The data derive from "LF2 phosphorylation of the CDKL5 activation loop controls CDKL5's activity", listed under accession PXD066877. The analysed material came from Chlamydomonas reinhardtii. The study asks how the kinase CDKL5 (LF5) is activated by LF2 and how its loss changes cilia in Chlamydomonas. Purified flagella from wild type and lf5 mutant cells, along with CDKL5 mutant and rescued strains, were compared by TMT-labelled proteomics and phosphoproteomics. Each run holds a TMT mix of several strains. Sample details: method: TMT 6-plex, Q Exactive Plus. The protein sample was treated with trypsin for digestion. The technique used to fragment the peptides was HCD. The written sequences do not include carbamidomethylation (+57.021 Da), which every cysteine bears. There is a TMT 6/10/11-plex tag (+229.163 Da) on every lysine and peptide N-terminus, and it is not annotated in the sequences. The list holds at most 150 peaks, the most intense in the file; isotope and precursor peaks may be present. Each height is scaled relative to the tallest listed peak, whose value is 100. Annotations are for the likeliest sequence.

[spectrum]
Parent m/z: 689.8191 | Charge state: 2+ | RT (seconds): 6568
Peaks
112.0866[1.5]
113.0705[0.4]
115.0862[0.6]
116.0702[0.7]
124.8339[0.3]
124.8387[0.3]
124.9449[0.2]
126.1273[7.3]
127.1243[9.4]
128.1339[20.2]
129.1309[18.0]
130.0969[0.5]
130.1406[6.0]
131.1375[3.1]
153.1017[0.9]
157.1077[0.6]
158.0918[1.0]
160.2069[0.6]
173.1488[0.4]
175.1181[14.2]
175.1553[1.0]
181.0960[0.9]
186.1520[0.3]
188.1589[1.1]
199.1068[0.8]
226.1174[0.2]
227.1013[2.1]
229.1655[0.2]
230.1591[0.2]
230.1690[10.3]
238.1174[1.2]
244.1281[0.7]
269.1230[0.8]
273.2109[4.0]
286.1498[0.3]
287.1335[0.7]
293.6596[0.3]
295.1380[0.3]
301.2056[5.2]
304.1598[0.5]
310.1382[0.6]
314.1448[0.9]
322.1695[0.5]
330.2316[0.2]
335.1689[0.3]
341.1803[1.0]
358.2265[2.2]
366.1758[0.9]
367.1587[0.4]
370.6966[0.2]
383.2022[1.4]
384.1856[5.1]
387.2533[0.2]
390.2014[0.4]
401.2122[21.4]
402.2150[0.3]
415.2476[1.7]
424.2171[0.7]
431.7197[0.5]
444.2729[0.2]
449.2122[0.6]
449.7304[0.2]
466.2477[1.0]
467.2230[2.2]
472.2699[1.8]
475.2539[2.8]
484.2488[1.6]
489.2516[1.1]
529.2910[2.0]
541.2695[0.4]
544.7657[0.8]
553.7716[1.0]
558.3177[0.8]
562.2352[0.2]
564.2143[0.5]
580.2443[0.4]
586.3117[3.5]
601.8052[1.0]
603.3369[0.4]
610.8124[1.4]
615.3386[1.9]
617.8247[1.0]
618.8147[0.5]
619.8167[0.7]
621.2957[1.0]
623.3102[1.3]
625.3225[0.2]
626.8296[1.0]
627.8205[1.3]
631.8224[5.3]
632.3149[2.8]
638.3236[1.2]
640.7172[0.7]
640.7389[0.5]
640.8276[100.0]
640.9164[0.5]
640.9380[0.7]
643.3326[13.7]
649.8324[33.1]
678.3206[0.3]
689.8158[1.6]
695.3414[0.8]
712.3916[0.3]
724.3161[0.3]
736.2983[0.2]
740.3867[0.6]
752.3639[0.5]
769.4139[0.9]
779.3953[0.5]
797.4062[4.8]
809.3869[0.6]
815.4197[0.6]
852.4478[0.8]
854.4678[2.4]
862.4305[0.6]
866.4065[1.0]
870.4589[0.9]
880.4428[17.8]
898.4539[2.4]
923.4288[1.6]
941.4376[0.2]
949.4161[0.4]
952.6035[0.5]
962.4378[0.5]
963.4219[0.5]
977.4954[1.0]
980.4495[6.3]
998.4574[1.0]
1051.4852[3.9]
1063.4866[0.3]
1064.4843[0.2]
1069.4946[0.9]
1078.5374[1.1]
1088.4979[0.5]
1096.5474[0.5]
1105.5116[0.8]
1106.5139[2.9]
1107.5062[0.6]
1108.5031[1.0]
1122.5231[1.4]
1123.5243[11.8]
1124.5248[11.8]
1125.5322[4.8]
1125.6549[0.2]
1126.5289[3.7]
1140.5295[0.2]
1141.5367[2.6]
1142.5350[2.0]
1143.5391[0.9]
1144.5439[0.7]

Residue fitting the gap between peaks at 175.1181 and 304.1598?
gap=129.0417; residue=glutamate (E); residue mass=129.0426

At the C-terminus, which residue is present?
Arginine, i.e. R.

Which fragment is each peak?
y1 +R at 175.1181; y2 +E at 304.1598; y3 +P at 401.2122; y6 +PGT[+79.9663] at 736.2983; b1 +A at 301.2056; b2 +G at 358.2265; b3 +G at 415.2476; b4 +G at 472.2699; b5 +G at 529.2910; b6 +G at 586.3117; b7 +G at 643.3326; b8 +P at 740.3867; b9 +G at 797.4062; y1-H2O at 157.1077; y1-NH3 at 158.0918; y2-H2O at 286.1498; y2-NH3 at 287.1335; y3-H2O at 383.2022; y3-NH3 at 384.1856; y4-H3PO4 at 484.2488; y4-H2O at 564.2143; y5-H3PO4 at 541.2695; y6-H3PO4 at 638.3236; y7-H3PO4 at 695.3414; y8-H3PO4 at 752.3639; y9-H3PO4 at 809.3869; y10-H3PO4 at 866.4065; y11-H3PO4 at 923.4288; y12-H3PO4 at 980.4495; b7-H2O at 625.3225; b9-H2O at 779.3953; b10-H3PO4 at 880.4428; b11-H3PO4 at 977.4954; a1 at 273.2109; a2 at 330.2316; a3 at 387.2533; a4 at 444.2729; a6 at 558.3177; a7 at 615.3386; a8 at 712.3916; a9 at 769.4139; p-H3PO4²⁺ at 640.8276; p²⁺ at 689.8158; internal PE-CO at 199.1068; internal PE at 227.1013; internal GGGP at 269.1230; imm(R-NH3) at 112.0866; whole tag at 230.1690; tag reporter at 126.1273; tag reporter at 127.1243; tag reporter at 128.1339; tag reporter at 129.1309; tag reporter at 130.1406; tag reporter at 131.1375; y3 13C at 402.2150

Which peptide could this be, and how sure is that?
AGGGGGGPGT[+79.9663]PER
Reliability: confident, 99%

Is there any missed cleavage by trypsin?
Missed cleavages: none.

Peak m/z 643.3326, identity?
Peak m/z 643.3326 -> b7: the first 7 residues (AGGGGGG), charge 1+.

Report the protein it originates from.
Uncharacterized protein (CHLRE_14g630200v5, A0A2K3CYM6), residues 177 to 189.

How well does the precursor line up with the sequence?
The mass error is -0.3 ppm, as the calculated m/z is 689.8193.